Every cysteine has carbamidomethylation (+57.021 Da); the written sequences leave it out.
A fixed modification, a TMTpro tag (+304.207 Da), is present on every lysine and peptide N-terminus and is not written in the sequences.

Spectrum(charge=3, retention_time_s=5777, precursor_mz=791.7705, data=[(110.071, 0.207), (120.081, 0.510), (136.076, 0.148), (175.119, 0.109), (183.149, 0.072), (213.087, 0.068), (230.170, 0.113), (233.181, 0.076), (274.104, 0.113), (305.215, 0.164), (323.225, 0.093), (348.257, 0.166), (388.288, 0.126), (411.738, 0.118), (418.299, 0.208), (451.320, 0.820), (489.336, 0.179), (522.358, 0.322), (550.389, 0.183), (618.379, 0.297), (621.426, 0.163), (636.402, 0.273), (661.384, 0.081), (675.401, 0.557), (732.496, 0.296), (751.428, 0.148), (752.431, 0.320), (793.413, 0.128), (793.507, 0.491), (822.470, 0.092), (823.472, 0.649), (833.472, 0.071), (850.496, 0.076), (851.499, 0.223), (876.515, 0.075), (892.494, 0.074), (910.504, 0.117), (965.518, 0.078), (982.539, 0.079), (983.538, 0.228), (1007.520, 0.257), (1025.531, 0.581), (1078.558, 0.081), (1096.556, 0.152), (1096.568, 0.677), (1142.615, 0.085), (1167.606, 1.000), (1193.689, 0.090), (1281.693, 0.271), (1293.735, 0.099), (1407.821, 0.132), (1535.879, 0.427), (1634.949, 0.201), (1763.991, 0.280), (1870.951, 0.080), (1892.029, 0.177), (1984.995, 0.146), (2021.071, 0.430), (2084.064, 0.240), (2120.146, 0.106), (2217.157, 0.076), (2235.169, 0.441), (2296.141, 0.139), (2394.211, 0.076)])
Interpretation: IAEGFSDAALIMVDNAK
Conf.: 0.99
Lower-ranked matches: none in contention
PTMs: only the fixed ones; Formula: C93[13C]14H175N21[15N]4O32S; Monoisotopic mass: 2372.2907 Da; Mass error: -0.4 ppm; Intensity explained: 26%; Species: Rattus norvegicus; Measured neutral mass: 2372.290 Da
Identified fragments:
451.320,y1
675.401,b4
120.081,Imm-F
522.358,y2
618.379,b3
636.402,y3
418.299,b1
489.336,b2
305.215,cleaved tag
751.428,y4
274.104,internal SDA
822.470,b5
850.496,y5
833.472,y5-17

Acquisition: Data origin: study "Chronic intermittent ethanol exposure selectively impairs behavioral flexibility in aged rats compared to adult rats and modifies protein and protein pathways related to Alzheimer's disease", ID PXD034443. Taxonomy: Rattus norvegicus. Conditions of this sample: material: hippocampus; time: aged (70 weeks old at start); tmt mix: ethanol gavage and water gavage rats; fraction: 4. The sample was digested using trypsin. MS/MS acquired on Q Exactive HF.